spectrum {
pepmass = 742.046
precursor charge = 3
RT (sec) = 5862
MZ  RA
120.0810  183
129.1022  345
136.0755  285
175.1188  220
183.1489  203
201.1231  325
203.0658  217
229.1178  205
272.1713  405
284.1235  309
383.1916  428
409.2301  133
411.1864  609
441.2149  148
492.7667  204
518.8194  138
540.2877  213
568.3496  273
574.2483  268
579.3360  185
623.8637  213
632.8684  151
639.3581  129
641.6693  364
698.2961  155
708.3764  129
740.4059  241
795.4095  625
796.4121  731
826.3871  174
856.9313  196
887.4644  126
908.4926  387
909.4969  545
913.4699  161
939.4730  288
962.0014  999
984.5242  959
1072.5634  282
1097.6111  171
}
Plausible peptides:
#1 DSVPLDDQEKLPFTVVHER (confidence 99%)
Molecular formula: C98H154N26O33 | Calculated mass: 2223.1172 Da | Share of listed intensity explained: 41% | Bonds covered: 12 of 18 | Source protein: GPI-anchor transamidase component PIGS (Pigs, Q6PD26) | Residues: 72-90
Fragment matches: y1 at 175.1188 | y3 at 441.2149 | y4 at 540.2877 | y5 at 639.3581 | y6 at 740.4059 | y7 at 887.4644 | y8 at 984.5242 | y8++ at 492.7667 | y9 at 1097.6111 | y14++ at 856.9313 | y15++ at 913.4699 | y16++ at 962.0014 | y16+++ at 641.6693 | b2 at 203.0658 | b3-H2O at 284.1235 | internal-PLDDQE at 698.2961 | imm(F) at 120.0810

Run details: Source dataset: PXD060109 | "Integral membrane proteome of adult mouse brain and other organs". The sample analysed here came from Mus musculus. Experimental condition: genotype: wild type; material: bladder; extract: integral membrane fraction (carbonate-extracted); time: adult. Digestion of the proteins employed trypsin.